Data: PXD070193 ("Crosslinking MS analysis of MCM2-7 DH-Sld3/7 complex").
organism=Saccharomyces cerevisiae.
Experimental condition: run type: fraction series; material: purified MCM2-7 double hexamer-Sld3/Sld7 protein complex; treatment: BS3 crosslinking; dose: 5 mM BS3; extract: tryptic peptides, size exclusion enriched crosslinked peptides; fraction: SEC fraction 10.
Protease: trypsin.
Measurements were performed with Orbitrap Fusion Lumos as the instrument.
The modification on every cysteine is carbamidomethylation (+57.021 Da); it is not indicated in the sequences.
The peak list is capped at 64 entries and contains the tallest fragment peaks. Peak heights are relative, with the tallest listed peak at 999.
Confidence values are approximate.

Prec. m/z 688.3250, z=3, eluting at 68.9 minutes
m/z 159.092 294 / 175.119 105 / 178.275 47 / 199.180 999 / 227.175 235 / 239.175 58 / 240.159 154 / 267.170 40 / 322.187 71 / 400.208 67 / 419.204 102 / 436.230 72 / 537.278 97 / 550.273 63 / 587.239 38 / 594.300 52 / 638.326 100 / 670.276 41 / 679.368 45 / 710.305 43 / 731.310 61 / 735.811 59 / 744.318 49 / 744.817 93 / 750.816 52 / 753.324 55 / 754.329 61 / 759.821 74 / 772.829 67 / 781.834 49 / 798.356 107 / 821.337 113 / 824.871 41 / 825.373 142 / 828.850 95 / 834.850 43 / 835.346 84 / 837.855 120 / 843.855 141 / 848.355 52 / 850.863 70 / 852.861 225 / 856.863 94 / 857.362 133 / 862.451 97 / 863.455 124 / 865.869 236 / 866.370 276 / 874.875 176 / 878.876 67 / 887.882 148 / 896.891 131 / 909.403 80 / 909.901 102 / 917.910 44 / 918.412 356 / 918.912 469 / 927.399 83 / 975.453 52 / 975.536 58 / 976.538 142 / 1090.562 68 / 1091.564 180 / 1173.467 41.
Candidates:
  IIWGTNVSIQECTTNFR, carrying an aluminium ion in place of three protons (+23.958 Da) at an undetermined site	probable, 90%
Taxon: Saccharomyces cerevisiae
Precursor neutral mass: 2061.953 Da
Fragment ions: 175.119 -> y1, 322.187 -> y2, 436.230 -> y3, 537.278 -> y4, 638.326 -> y5, 798.356 -> y6, 227.175 -> b2, 419.204 -> y3-NH3, 909.901 -> y15-H2O++, 199.180 -> a2, 159.092 -> W immonium